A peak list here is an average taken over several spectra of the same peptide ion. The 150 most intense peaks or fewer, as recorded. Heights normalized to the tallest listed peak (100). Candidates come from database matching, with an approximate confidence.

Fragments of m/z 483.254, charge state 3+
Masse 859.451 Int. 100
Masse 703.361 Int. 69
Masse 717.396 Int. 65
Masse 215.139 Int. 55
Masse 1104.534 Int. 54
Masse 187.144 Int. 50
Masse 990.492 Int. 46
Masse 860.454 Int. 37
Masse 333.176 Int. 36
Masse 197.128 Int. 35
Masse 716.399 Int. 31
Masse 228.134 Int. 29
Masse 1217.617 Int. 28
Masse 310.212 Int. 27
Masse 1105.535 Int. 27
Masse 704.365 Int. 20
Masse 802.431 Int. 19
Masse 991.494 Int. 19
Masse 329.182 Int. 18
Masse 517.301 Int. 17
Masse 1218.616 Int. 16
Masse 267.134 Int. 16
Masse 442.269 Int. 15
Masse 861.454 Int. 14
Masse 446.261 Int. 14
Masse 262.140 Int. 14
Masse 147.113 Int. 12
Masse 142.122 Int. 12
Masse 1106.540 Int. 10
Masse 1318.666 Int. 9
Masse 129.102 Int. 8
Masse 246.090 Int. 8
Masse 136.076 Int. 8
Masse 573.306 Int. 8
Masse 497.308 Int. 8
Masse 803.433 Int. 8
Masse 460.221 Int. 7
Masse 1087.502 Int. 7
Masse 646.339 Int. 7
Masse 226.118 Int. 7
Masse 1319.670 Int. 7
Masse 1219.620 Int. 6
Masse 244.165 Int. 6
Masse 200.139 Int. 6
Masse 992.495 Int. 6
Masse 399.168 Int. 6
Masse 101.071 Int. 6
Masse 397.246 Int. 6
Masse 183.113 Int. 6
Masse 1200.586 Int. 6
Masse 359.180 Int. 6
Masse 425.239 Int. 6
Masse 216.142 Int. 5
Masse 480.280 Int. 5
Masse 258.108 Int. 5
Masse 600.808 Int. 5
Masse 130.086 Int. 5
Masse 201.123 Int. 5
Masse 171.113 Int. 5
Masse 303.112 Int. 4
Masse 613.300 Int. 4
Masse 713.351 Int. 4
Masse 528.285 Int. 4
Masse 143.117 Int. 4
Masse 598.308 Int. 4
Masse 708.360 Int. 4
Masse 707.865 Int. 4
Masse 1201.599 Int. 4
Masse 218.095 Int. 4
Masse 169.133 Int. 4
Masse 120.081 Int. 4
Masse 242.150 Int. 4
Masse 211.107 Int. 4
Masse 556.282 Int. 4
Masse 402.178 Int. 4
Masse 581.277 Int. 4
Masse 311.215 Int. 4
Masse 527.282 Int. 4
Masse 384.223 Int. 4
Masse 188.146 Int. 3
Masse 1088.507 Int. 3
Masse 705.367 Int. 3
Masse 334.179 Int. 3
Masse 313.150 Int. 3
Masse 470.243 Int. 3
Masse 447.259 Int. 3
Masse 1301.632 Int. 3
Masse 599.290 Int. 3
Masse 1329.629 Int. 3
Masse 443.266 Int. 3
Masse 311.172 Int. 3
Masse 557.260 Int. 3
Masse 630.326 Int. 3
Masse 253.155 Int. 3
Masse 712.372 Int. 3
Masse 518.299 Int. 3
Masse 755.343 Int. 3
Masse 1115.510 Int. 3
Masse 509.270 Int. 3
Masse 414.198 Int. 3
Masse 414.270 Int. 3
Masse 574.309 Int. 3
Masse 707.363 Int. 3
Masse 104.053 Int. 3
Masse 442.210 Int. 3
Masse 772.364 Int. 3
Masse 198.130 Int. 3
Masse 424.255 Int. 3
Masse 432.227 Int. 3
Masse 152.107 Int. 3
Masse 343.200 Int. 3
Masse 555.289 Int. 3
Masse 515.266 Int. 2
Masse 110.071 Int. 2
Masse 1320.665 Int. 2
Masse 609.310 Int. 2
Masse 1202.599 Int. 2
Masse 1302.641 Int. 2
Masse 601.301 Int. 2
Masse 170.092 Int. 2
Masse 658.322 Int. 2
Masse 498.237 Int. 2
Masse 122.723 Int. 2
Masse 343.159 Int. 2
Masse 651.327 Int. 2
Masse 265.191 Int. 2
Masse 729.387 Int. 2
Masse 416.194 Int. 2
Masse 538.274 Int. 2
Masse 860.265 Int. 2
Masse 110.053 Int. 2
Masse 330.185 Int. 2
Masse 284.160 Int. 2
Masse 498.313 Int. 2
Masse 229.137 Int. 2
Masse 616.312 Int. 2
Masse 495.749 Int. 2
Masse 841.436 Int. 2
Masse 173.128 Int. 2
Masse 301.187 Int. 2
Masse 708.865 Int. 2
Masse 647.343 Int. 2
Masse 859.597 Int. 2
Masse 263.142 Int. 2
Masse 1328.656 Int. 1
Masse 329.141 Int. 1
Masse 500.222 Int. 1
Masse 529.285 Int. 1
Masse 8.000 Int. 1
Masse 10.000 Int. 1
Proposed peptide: ITLNM(+15.99)GVGEAIADK, secure, 99%
Modifications: oxidation on M5; Elemental formula: C61H106N16O22S; Calculated monoisotopic mass: 1446.7388 Da; Share of listed intensity explained: 48%; Bonds covered: 9 of 13; From protein: Large ribosomal subunit protein uL5 (rplE, P62399)
Fragment ions: y1 = 147.113, y2 = 262.140, y3 = 333.176, y4 = 446.261, y5 = 517.301, y7 = 703.361, y9 = 859.451, b2 = 215.139, b4 = 442.269, b13 = 1301.632, y1-H2O = 129.102, y1-NH3 = 130.086, y9-H2O = 841.436, b2-H2O = 197.128, b3-H2O = 310.212, b4-H2O = 424.255, b4-NH3 = 425.239, a2 = 187.144, a4 = 414.270, int LN-CO = 200.139, int LN = 228.134, int GEA = 258.108, int TLN-H2O = 311.172, int TLN = 329.182, int GVGE = 343.159, immonium M = 104.053, a2 13C = 188.146, b2-H2O 13C = 198.130, b2 13C = 216.142, int LN 13C = 229.137, y2 13C = 263.142, b3-H2O 13C = 311.215, int TLN 13C = 330.185, y3 13C = 334.179, b4 13C = 443.266, y4 13C = 447.259, y5 13C = 518.299, y7 13C = 704.365, y7 13C2 = 705.367, y9 13C = 860.454, y9 13C2 = 861.454, b13 13C = 1302.641

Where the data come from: The sample material stems from Escherichia coli. Ions fragmented via HCD.